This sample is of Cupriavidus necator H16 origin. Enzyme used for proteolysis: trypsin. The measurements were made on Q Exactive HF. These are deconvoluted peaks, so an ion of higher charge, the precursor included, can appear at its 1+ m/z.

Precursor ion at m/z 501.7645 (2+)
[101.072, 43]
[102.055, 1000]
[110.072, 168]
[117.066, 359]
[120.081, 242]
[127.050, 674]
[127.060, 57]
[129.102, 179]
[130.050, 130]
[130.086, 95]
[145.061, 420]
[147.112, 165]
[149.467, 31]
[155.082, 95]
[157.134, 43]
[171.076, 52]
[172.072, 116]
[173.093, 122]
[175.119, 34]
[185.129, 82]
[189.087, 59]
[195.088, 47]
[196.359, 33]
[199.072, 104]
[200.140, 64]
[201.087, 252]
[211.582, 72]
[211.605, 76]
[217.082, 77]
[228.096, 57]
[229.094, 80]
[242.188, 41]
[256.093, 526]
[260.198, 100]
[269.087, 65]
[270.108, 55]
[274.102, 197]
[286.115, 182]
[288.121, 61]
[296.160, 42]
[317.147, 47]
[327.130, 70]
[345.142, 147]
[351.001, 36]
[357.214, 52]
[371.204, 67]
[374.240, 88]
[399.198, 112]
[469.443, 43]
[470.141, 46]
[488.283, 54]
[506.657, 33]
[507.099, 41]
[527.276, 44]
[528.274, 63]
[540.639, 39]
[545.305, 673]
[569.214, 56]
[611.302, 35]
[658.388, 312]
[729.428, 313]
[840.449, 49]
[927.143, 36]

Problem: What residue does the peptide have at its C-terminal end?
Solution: K, that is, lysine.

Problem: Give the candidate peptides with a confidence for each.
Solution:
1. GSEALGNNLK (confidence 0.99)

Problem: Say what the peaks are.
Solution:
y1+: 147.112
y2+: 260.198
y3+: 374.240
y4+: 488.283
y5+: 545.305
y6+: 658.388
y7+: 729.428
b2+: 145.061
b3+: 274.102
b4+: 345.142
y1-H2O+: 129.102
y1-NH3+: 130.086
y2-H2O+: 242.188
y3-NH3+: 357.214
y5-NH3+: 528.274
y8-H2O+: 840.449
b2-H2O+: 127.050
b3-H2O+: 256.093
b4-H2O+: 327.130
a2+: 117.066
a4+: 317.147
internal AL-CO: 157.134
internal GN: 172.072
internal EA-CO: 173.093
internal AL: 185.129
internal SE-CO: 189.087
internal SE-H2O: 199.072
internal EA: 201.087
internal SE: 217.082
internal NN: 229.094
internal SEA-H2O: 270.108
internal GNN: 286.115
internal SEA: 288.121
internal LGNN: 399.198
immonium E: 102.055